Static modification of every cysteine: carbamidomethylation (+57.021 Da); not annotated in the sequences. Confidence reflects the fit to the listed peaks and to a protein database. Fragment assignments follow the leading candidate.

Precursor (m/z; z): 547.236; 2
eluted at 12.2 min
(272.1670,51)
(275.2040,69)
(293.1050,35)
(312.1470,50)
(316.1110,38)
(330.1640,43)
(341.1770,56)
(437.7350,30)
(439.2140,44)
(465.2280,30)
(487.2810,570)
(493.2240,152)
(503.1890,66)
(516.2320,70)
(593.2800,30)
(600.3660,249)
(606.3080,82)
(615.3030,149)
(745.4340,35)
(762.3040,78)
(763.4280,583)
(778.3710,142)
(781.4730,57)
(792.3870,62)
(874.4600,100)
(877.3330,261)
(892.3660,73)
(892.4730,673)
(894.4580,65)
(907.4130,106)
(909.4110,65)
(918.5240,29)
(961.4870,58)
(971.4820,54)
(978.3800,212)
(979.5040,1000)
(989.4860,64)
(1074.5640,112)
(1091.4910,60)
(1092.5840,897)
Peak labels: {"y2": 272.1670, "y4": 516.2320, "y5": 615.3030, "y6": 778.3710, "y7": 907.4130, "b3": 316.1110}
Best match: GEEYVEDPR - 0.90
Modifications: none | Formula: C46H68N12O19 | Monoisotopic mass: 1092.4724 Da | Share of listed intensity explained: 8% | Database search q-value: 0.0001 | From protein: Uncharacterized protein (PDIGIT_LOCUS889, A0A9W4XJX7) | Protein positions: 218-226 | Species: Periconia digitata | Observed mass: 1092.457 Da | Residues the ladder does not order: G1-E2, E6-D7, P8-R9
Likely also present: LSEYLPDKK [z=2] - y2 275.2040, b3 330.1640, y4 487.2810, b4 493.2240, y5 600.3660, b5 606.3080, y6 763.4280, y7 892.4730, y8 979.5040

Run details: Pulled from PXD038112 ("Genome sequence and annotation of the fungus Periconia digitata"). Sample origin: Periconia digitata. Cleaved with trypsin. Data were collected on timsTOF Pro.